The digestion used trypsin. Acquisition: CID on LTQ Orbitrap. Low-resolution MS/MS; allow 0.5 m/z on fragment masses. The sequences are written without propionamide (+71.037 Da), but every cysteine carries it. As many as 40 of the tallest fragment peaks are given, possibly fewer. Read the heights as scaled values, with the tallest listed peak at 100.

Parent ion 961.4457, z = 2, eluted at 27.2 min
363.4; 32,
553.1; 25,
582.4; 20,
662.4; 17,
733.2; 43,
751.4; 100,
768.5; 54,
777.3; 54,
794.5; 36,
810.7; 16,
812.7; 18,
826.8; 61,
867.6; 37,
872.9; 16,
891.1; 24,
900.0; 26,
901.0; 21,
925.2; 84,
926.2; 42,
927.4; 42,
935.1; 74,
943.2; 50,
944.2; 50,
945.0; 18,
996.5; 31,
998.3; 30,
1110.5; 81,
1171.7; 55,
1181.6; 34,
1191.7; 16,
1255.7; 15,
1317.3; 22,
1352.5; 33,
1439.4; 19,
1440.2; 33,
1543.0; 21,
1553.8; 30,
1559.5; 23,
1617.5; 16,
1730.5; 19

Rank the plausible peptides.
1) AVVVNSGNANACTGETGMR: near certain

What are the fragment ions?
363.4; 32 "y3",
553.1; 25 "?",
582.4; 20 "y11-H2O^2",
662.4; 17 "?",
733.2; 43 "?",
751.4; 100 "y7",
768.5; 54 "?",
777.3; 54 "y15^2",
794.5; 36 "b9-H2O",
810.7; 16 "?",
812.7; 18 "b9",
826.8; 61 "y16^2",
867.6; 37 "?",
872.9; 16 "?",
891.1; 24 "?",
900.0; 26 "?",
901.0; 21 "?",
925.2; 84 "?",
926.2; 42 "?",
927.4; 42 "?",
935.1; 74 "?",
943.2; 50 "?",
944.2; 50 "?",
945.0; 18 "?",
996.5; 31 "y9",
998.3; 30 "?",
1110.5; 81 "y10",
1171.7; 55 "b12",
1181.6; 34 "y11",
1191.7; 16 "?",
1255.7; 15 "b13-NH3",
1317.3; 22 "?",
1352.5; 33 "y13",
1439.4; 19 "y14",
1440.2; 33 "?",
1543.0; 21 "b16-NH3",
1553.8; 30 "y15",
1559.5; 23 "b16",
1617.5; 16 "?",
1730.5; 19 "?"

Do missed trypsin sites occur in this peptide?
None.

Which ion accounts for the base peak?
m/z 751.4: y7, the last 7 residues (TGETGMR), charge 1+.

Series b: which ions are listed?
b9, b12 and b16.

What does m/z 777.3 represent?
m/z 777.3 is y15^2: the last 15 residues (NSGNANACTGETGMR), charge 2+.